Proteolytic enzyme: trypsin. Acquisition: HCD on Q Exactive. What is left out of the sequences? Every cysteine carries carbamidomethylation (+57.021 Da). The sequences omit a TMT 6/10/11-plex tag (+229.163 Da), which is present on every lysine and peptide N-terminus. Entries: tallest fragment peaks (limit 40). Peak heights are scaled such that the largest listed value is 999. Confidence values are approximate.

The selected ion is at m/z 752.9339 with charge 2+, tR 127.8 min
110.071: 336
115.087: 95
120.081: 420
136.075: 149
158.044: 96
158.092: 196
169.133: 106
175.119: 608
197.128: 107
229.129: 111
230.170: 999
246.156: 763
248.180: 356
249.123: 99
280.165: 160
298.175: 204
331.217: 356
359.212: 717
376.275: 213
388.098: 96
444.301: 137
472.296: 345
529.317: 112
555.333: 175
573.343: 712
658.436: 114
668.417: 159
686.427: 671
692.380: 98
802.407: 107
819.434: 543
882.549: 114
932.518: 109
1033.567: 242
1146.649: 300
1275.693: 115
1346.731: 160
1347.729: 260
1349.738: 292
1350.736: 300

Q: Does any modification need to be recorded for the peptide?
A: No, there is none to report.

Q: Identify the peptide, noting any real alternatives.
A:
1) EITIPVTFEAR, probability 99%

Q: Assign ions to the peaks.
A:
230.170	intact tag
246.156	y2
359.212	b1
573.343	b3
686.427	b4
175.119	y1
819.434	y7
120.081	immonium F
331.217	a1
472.296	b2
1146.649	y10
1033.567	y9
298.175	int PVT
158.092	y1-NH3
555.333	b3-H2O
280.165	int PVT-H2O
668.417	b4-H2O
444.301	a2
658.436	a4
882.549	b6
229.129	y2-NH3
932.518	y8
802.407	y7-NH3
197.128	int PV
169.133	int PV-CO
249.123	int TF

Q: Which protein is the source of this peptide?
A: Heat shock protein beta-1 (Hspb1, P14602), residues 182 to 192.

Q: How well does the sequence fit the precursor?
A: Calculation gives m/z 752.9323, hence an error of +2.2 ppm.